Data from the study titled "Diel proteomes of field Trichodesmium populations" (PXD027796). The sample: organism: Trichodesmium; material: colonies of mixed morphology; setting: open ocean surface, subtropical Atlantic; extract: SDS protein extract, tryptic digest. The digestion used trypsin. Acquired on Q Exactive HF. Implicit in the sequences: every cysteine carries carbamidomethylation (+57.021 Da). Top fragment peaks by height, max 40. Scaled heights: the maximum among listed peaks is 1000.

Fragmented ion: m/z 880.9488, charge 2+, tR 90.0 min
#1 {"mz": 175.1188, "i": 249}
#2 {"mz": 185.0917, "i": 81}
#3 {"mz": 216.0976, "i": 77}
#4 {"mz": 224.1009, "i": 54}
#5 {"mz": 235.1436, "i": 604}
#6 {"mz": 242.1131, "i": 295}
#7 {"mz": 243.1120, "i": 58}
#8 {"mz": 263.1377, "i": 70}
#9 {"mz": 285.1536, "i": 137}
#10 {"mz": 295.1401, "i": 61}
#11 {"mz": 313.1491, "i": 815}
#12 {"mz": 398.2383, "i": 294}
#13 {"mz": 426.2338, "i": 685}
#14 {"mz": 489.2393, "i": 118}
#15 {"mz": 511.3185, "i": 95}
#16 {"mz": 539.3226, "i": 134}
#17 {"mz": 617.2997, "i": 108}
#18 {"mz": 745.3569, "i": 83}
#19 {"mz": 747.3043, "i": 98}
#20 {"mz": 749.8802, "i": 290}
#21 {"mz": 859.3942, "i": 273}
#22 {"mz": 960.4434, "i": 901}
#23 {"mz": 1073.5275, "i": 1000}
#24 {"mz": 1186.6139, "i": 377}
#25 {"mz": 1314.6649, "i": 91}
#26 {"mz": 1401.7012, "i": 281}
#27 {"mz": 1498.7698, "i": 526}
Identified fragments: 175.1188 y1 | 185.0917 int(PS) | 216.0976 int(TN) | 224.1009 int(PSG-H2O) | 235.1436 a2 | 242.1131 int(PSG) | 263.1377 b2 | 313.1491 int(PSGA) | 426.2338 int(PSGAI) | 489.2393 y4 | 617.2997 y5 | 745.3569 y6 | 749.8802 y14^2 | 859.3942 y7 | 960.4434 y8 | 1073.5275 y9 | 1186.6139 y10 | 1314.6649 y12 | 1401.7012 y13 | 1498.7698 y14
Potential peptides:
#1 YVPSGAIITNQQQADR: almost certain
Modified residues: none
Monoisotopic mass: 1759.8853 Da
Order taken from the database: Y1-V2, G5-A6, Q13-D15